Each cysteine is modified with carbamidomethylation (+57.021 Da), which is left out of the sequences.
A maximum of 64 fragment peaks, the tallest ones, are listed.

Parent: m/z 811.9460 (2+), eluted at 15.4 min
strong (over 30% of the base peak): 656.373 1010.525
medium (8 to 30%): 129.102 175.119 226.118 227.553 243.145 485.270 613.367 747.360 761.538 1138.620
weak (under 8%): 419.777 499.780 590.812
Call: LENKKPAADPAVVDR
How sure: 0.90
Modified residues: none | Elemental formula: C70H119N21O23 | Calculated monoisotopic mass: 1621.8788 Da | Precursor mass error: -0.8 ppm | Intensity explained: 73% | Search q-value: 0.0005 | Precursor neutral mass: 1621.877 Da
Marked peaks:
- y1, 175.119
- y6, 656.373
- y10, 1010.525
- y11, 1138.620
- b4, 485.270
- b5, 613.367
- int NK, 243.145

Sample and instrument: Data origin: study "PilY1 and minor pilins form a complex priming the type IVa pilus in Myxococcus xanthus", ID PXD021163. Sample origin: Myxococcus xanthus DK 1622. Sample details: strain: DK1622 derivative. Digest: trypsin. The mass spectrometer was Q Exactive.